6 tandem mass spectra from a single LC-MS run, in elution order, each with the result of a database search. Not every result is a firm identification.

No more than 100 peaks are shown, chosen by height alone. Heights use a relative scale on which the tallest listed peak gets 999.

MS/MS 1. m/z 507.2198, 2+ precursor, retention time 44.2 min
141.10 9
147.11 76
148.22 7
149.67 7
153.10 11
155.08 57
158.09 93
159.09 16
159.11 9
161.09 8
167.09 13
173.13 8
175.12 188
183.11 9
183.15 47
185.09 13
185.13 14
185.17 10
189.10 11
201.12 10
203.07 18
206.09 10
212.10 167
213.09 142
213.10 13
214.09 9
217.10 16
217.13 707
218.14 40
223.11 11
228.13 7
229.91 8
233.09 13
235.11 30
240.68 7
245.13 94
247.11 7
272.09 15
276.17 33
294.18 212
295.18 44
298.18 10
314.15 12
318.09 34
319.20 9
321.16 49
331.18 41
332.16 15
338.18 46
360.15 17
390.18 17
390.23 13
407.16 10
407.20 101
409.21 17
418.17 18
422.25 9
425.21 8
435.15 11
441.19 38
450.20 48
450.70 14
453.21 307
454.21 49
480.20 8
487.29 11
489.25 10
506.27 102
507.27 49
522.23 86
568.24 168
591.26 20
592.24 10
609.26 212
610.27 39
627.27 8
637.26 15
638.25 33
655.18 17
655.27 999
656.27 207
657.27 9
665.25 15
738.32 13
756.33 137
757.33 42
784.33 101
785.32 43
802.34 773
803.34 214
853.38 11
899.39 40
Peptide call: GGPFSDS(+27.99)YR
Estimated confidence: 90%
Modified residues: formylation on S7
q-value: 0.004
From protein: Carbonic anhydrase 1 (CA1, P00915)
Taxon: Homo sapiens
Explained peaks:
y5: 655.27
y6: 802.34
internal PF-CO: 217.13
y3: 453.21
y6 iso1: 803.34
y5 iso1: 656.27
y1: 175.12
y4: 568.24
b3: 212.10
y6-H2O: 784.33
internal PF: 245.13
y1-NH3: 158.09
internal GP: 155.08
y2-NH3: 321.16
y3 iso1: 454.21
y7²⁺: 450.20
y2: 338.18
y6-NH3: 785.32
internal PF-CO iso1: 218.14
y7: 899.39
y7-H2O²⁺: 441.19
internal SDS(+27.99): 318.09
y5-NH3: 638.25
internal FS: 235.11
internal SD: 203.07
internal FS-H2O: 217.10
y5-H2O: 637.26
internal PFS: 332.16
y7²⁺ iso1: 450.70
b3 iso1: 213.10
internal PFS-H2O: 314.15

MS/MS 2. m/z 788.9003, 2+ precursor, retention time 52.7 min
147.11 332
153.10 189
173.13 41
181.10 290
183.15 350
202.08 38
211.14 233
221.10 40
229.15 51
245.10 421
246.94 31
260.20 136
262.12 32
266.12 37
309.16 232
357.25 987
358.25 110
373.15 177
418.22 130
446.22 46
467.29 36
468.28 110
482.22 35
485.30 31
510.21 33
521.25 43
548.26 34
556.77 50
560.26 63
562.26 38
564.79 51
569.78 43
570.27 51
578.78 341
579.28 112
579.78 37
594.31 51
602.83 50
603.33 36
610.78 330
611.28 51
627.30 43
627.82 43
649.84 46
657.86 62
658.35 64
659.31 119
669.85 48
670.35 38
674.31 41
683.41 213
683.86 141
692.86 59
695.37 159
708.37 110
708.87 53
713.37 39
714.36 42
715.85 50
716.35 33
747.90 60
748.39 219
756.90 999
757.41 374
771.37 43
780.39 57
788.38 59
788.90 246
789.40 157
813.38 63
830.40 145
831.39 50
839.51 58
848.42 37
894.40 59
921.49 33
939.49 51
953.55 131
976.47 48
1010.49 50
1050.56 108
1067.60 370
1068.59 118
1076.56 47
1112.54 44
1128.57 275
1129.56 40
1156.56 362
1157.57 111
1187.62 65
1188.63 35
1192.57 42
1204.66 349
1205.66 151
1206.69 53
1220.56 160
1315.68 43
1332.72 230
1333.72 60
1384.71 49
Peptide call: PM(+15.99)QHNNRPTQPLK
Estimated confidence: 99%
Modified residues: oxidation on M2
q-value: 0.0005
From protein: Carbonic anhydrase 1 (CA1, P00915)
Taxon: Homo sapiens
Explained peaks:
p-CH4SO²⁺: 756.90
y3: 357.25
b2: 245.10
p-CH4SO²⁺ iso1: 757.41
y9: 1067.60
b10-CH4SO: 1156.56
internal PL-CO: 183.15
y10: 1204.66
y1: 147.11
b10²⁺: 610.78
b2-CH4SO: 181.10
p²⁺: 788.90
internal PL: 211.14
b3-CH4SO: 309.16
y11: 1332.72
y6: 683.41
b3: 373.15
b10: 1220.56
p²⁺ iso1: 789.40
y10 iso1: 1205.66
b7-CH4SO: 830.40
y2: 260.20
y8: 953.55
b11²⁺: 659.31
b10-CH4SO iso1: 1157.57
y4-NH3: 468.28
y3 iso1: 358.25
y9-NH3: 1050.56
y10-NH3: 1187.62
y11-NH3²⁺: 658.35
b5-CH4SO: 560.26
y11-H2O²⁺: 657.86
y11 iso1: 1333.72
b7: 894.40
y7: 839.51
p-NH3²⁺: 780.39
b10²⁺ iso1: 611.28
y10-NH3²⁺: 594.31
b12²⁺: 715.85
y10²⁺: 602.83
b4-CH4SO: 446.22
y11-NH3: 1315.68
a10: 1192.57
b6-CH4SO: 674.31
internal QH: 266.12
y10²⁺ iso1: 603.33
a4: 482.22
b4: 510.21

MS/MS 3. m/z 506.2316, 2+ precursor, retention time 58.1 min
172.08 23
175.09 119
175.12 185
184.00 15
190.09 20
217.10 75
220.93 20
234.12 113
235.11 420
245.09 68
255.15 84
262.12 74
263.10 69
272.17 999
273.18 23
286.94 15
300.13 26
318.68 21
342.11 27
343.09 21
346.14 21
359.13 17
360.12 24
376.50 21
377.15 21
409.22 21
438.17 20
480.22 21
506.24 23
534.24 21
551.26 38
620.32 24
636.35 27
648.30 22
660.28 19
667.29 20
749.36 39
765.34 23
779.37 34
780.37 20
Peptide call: DFTNFDPR
Estimated confidence: 95%
Modified residues: none
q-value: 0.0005
From protein: Carbonic anhydrase 2 (CA2, P00918)
Taxon: Homo sapiens
Explained peaks:
y2: 272.17
a2: 235.11
y1: 175.12
internal NF-CO: 234.12
y2-NH3: 255.15
internal NF: 262.12
b2: 263.10
b2-H2O: 245.09
y6: 749.36
y2 iso1: 273.18
internal NFD: 377.15
b3-H2O: 346.14

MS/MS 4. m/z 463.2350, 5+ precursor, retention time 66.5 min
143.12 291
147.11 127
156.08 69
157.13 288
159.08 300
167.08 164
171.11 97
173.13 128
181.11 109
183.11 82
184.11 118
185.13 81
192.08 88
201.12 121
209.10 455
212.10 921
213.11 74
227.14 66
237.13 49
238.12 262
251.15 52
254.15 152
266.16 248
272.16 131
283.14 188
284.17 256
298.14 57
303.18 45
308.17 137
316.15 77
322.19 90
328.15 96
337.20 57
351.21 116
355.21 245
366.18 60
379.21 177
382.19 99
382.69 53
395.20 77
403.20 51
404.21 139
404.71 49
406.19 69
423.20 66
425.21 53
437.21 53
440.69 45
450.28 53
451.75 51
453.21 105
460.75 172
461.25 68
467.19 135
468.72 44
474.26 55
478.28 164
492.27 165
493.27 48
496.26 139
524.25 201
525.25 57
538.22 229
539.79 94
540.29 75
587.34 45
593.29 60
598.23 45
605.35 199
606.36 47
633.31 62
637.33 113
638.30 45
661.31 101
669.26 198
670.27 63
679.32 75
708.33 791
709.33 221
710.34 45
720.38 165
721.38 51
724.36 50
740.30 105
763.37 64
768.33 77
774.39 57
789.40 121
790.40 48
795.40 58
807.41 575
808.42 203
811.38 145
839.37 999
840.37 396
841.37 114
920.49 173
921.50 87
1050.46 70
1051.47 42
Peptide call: AVAHVDDMPNALSALSDLHAHK
Estimated confidence: 99%
Modified residues: none
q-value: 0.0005
From protein: Hemoglobin subunit alpha (HBA1, P69905)
Taxon: Homo sapiens
Explained peaks:
b8: 839.37
internal PN: 212.10
b7: 708.33
y7: 807.41
internal AH: 209.10
b8 iso1: 840.37
internal SA: 159.08
a2: 143.12
internal AL-CO: 157.13
y2: 284.17
y2-H2O: 266.16
y3: 355.21
b7 iso1: 709.33
y7 iso1: 808.42
y5: 605.35
internal PNA: 283.14
b4: 379.21
y8: 920.49
y8²⁺: 460.75
y6: 720.38
y4: 492.27
b5: 478.28
internal ALS-H2O: 254.15
a8: 811.38
y7²⁺: 404.21
internal VAH: 308.17
internal HVDD: 467.19
internal ALS: 272.16
internal LS-CO: 173.13
y1: 147.11
internal LS: 201.12
y7-H2O: 789.40
internal PN-CO: 184.11
b8 iso2: 841.37
internal AH-CO: 181.11
internal SDLH: 453.21
b2: 171.11
y10²⁺: 539.79
internal LHA: 322.19
y8 iso1: 921.50
internal LS-H2O: 183.11
internal AL: 185.13
y7-H2O²⁺: 395.20
internal LSD: 316.15
y10²⁺ iso1: 540.29
internal PN iso1: 213.11
b10: 1050.46
y8²⁺ iso1: 461.25
internal AHVD: 423.20
internal DLH: 366.18
y3-H2O: 337.20
internal LSD-H2O: 298.14
y4-H2O: 474.26
internal DLHA: 437.21
a5: 450.28
internal LH: 251.15
y6 iso1: 721.38
y8-H2O²⁺: 451.75
y7²⁺ iso1: 404.71
internal HV: 237.13
y4 iso1: 493.27
y7-H2O iso1: 790.40
y5 iso1: 606.36
y5²⁺: 303.18
b7 iso2: 710.34
b9²⁺: 468.72
b10 iso1: 1051.47

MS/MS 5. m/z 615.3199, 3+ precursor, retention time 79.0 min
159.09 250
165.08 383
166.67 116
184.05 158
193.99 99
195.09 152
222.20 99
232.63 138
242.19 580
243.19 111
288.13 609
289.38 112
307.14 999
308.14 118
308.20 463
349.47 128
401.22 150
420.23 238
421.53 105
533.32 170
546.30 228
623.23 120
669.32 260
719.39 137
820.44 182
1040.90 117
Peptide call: THPPLYESVTWIIC(+57.02)K
Estimated confidence: 90%
Modified residues: carbamidomethylation on C14
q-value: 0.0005
From protein: Carbonic anhydrase 1 (CA1, P00915)
Taxon: Homo sapiens
Explained peaks:
y2: 307.14
internal PPL: 308.20
Imm-W: 159.09
y3: 420.23
b5: 546.30
y6: 820.44
y4: 533.32
internal TWI: 401.22
y5: 719.39
y2 iso1: 308.14

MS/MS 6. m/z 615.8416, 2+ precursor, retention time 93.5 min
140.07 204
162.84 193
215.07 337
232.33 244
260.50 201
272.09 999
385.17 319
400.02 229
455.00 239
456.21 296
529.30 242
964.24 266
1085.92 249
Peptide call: (+27.99)-ADGLAVIGVLM(+15.99)K
Estimated confidence: 40%
Other contenders: something unlisted 60%
Explained peaks:
b3: 272.09
b2: 215.07
b4: 385.17
b5: 456.21

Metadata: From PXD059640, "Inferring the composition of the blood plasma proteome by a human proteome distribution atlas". Organism of origin: Homo sapiens. Proteolysis: trypsin. Acquisition: HCD on Q Exactive.